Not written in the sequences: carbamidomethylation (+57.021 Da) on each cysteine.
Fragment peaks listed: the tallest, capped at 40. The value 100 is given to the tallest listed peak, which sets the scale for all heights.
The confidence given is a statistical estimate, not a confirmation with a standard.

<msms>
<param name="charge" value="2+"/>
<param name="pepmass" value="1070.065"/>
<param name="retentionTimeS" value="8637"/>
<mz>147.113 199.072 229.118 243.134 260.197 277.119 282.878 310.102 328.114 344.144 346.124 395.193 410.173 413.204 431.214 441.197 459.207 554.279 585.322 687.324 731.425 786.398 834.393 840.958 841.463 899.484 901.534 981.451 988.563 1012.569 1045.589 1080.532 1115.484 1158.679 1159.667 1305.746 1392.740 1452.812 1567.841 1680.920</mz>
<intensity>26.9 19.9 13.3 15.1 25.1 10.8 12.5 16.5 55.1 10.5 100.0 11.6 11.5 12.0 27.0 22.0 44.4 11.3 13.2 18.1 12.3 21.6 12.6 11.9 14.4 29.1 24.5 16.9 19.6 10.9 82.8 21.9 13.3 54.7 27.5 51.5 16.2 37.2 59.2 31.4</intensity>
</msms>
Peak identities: 147.11: y1, 260.20: y2, 731.43: y6, 901.53: y8, 988.56: y9, 1045.59: y10, 1158.68: y11, 1305.75: y12, 1452.81: y13, 1567.84: y14, 1680.92: y15, 840.96: y15++, 346.12: b3, 459.21: b4, 687.32: b6, 834.39: b7, 981.45: b8, 585.32: y5-H2O, 199.07: b2-H2O, 328.11: b3-H2O, 441.20: b4-H2O, 554.28: b5-H2O, 431.21: a4, 229.12: internal ID, 243.13: internal EI, 344.14: internal DEV, 410.17: internal DFF, 841.46: y15++ isotope
Plausible peptides:
#1 ESEIIDFFLGSGLKDEVLK (confidence 0.99)
Modifications: none
Elemental formula: C98H155N21O32
Monoisotopic mass: 2138.1147 Da
Bond coverage: 12 of 18
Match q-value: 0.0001
Neutral mass: 2138.115 Da

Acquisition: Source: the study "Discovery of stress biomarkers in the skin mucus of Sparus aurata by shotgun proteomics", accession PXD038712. Organism(s): Sparus aurata. Experimental condition: material: skin mucus; treatment: hypoxia. The proteins had been digested by trypsin. Source instrument: Q Exactive.